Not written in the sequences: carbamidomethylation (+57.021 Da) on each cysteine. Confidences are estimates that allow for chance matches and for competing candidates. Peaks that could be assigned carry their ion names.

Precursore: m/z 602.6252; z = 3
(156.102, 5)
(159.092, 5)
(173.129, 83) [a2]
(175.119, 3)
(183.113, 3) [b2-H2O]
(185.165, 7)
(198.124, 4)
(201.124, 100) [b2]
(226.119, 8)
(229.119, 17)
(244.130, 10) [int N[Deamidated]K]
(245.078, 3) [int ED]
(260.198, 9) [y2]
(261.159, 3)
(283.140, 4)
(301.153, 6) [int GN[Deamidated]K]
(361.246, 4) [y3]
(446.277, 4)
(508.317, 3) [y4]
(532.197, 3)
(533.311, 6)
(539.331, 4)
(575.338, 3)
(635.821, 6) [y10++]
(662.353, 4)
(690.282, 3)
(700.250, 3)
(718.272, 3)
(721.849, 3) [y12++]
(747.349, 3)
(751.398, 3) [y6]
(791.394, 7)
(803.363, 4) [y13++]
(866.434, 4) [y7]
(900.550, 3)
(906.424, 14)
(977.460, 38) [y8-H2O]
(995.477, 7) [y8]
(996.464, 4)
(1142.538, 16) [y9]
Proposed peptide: SIYGN[Deamidated]KFEDENFTLK (95%)
Elemental formula: C82H120N18O28; Precursor mass error: +1.0 ppm; Order not fixed by the main ion series: S1-I2, G4-N5, E10-N11, L14-K15

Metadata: The sample comes from Bombyx mori. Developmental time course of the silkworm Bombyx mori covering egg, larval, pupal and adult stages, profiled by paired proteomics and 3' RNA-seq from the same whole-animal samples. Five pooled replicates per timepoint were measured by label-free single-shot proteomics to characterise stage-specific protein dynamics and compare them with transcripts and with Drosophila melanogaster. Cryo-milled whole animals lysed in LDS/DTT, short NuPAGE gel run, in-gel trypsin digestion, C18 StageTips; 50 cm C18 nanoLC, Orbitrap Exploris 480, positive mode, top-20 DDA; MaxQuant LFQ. The sample: material: whole animal; time: pupa, day 3 post-pupation; stage: pupa. Enzymatic digestion was performed using trypsin. Setup: Orbitrap Exploris 480, HCD.